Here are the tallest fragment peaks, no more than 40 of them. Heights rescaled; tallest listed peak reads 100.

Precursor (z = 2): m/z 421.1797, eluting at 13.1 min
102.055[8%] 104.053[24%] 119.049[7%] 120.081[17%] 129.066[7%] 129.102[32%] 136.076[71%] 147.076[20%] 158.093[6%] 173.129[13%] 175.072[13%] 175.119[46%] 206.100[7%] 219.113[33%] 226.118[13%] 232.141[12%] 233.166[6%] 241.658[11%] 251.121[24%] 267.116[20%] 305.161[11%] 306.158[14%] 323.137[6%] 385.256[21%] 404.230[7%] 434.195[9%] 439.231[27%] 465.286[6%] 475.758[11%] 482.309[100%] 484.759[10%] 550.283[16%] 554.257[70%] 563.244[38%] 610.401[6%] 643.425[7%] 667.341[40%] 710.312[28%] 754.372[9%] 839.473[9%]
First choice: MFESDGR
Certainty: firm, 99%
Modified residues: none; Error: +1.5 ppm; Explained intensity: 24%; Protein: Putative membrane protein (Celly_1318, F0RHA4); Species: Cellulophaga lytica; Neutral mass: 840.345 Da
Matched peaks:
* 102.055 = imm(E)
* 104.053 = imm(M)
* 120.081 = imm(F)
* 158.093 = y_1-NH3
* 175.119 = y_1
* 232.141 = y_2
* 251.121 = a_2
* 563.244 = y_5
* 710.312 = y_6
Apparently also in the isolation window: SSIDTYR, 2+, precursor 421.21. Ions: b_2 175.072, y_3 439.231, y_4 554.257, y_5 667.341, y_6 754.372

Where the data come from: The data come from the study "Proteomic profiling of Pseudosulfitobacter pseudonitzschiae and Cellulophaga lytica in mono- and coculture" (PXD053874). The study covers Cellulophaga lytica and Pseudosulfitobacter pseudonitzschiae. Conditions of this sample: material: cells from agar colonies; medium: RMAR agar (1.2% agar). The protease here was trypsin. Instrument: Orbitrap Exploris 480; fragmentation: HCD.